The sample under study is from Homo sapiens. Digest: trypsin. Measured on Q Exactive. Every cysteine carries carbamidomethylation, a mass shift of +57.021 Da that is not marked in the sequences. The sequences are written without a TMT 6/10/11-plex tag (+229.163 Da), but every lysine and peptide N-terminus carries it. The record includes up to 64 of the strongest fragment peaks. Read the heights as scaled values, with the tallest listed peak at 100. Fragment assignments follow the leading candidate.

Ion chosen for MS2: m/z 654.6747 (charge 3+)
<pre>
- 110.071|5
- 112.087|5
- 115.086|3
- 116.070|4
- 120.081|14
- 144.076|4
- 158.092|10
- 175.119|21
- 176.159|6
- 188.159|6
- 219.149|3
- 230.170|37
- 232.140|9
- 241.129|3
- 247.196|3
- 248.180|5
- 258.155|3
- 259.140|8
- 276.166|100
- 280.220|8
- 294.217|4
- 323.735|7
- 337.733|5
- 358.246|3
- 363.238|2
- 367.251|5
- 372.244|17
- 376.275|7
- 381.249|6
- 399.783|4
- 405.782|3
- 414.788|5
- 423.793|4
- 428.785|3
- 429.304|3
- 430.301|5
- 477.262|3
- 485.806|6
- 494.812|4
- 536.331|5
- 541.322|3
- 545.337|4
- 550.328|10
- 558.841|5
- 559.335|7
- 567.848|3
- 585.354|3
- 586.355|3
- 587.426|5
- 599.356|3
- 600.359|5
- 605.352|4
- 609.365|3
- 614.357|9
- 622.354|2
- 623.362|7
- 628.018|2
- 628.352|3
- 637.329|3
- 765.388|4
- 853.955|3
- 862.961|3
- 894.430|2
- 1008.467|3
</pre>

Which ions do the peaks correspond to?
imm(R-17)	112.087
imm(F)	120.081
y1-17	158.092
y1	175.119
cleaved tag	230.170
y2-18	258.155
y2-17	259.140
y2	276.166
b1(2+)	294.217
b2(2+)	337.733
b3-98(2+)	372.244
b4-98(2+)	428.785
b5-98(2+)	485.806
b6-98(2+)	550.328
b1	587.426
b7-98(2+)	614.357
y5	637.329
y6	765.388
y7	894.430
y8	1008.467

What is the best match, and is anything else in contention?
KSS[Phospho]INEQFVDTR
Confidence in the match: 0.95
Competing matches: KS[Phospho]SINEQFVDTR, 0.05
Too few site-determining ions to place the modification firmly.

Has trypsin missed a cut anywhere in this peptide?
1 in total, after K1.